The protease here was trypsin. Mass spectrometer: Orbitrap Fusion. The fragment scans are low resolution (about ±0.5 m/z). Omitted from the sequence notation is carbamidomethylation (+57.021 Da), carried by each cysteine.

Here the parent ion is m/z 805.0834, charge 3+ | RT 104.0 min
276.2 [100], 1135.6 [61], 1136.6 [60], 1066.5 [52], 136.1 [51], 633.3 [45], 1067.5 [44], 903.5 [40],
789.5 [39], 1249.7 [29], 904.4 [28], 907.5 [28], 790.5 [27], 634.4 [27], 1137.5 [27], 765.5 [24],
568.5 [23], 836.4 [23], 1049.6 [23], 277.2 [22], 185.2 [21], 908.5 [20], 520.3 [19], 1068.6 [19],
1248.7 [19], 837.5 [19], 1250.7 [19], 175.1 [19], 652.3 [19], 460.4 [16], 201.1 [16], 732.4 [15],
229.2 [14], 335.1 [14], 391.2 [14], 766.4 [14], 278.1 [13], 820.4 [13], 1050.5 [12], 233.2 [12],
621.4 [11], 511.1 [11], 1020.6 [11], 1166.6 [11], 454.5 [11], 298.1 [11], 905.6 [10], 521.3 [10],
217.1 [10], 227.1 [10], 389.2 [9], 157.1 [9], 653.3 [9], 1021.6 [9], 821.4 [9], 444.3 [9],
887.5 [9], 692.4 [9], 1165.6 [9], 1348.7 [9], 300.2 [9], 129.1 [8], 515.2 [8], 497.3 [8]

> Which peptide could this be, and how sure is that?
DTVQAHLAALDLVYNGVIEDTR
Certainty: 0.99
Competing matches: -

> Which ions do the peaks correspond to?
276.2: y2
1135.6: b11
1066.5: y9
136.1: imm. Y
633.3: y5
1067.5: y9 iso1
903.5: y8
789.5: y7 or y14^2
904.4: y8 iso1
907.5: b9
765.5: b7
568.5: b11^2
836.4: b8
1049.6: y19^2 or y9-NH3
908.5: b9 iso1
520.3: y4
1248.7: b12
175.1: y1
652.3: b6
732.4: y6
391.2: y3
766.4: b7 iso1
511.1: b10^2
1020.6: b10
454.5: b9^2
298.1: b3-H2O
217.1: b2
157.1: y1-H2O
653.3: b6 iso1
1021.6: b10 iso1
444.3: b4
1165.6: y10
515.2: b5
497.3: b5-H2O

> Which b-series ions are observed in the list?
b2, b4, b5, b6, b7, b8, b9, b10, b11 and b12.

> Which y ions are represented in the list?
y1, y2, y3, y4, y5, y6, y8, y9 and y10.

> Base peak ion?
m/z: 276.2 | Ion: y2 | Description: the last 2 residues (TR), charge 1+